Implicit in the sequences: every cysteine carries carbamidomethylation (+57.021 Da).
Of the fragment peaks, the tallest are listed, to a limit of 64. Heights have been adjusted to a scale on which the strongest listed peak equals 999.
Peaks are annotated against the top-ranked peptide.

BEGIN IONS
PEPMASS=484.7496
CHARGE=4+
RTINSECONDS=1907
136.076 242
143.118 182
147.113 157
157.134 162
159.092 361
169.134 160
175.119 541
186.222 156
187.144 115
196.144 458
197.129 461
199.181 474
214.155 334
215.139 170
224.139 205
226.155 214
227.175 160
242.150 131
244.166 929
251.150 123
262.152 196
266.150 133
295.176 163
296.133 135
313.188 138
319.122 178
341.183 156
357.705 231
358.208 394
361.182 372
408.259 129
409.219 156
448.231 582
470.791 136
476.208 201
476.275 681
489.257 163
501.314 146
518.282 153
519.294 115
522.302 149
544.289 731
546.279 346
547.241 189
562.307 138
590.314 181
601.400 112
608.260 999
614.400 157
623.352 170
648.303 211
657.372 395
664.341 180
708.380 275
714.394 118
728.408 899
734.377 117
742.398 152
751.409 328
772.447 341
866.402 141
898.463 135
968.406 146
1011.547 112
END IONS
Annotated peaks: 175.119 y1; 262.152 y2; 448.231 y3; 608.260 y4; 361.182 y5^2; 968.406 y7; 227.175 b2; 522.302 b5; 772.447 b7; 199.181 a2; 409.219 ISAH internal; 159.092 imm W
ID: IISAHIHPVCSLCWSR [0.99]
PTMs: only the fixed ones
Elemental formula: C85H134N26O22S2
Share of listed intensity explained: 26%

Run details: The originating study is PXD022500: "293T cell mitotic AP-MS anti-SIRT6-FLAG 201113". The biological source of the sample is Homo sapiens. Sample conditions: strain: HEK293T; material: cells; treatment: paclitaxel (mitotic arrest); time: mitosis; medium: DMEM with 10% fetal bovine serum; extract: anti-FLAG immunoprecipitation, in-gel digest. Proteins were cut into peptides with trypsin. Which instrument and fragmentation? Q Exactive HF and HCD.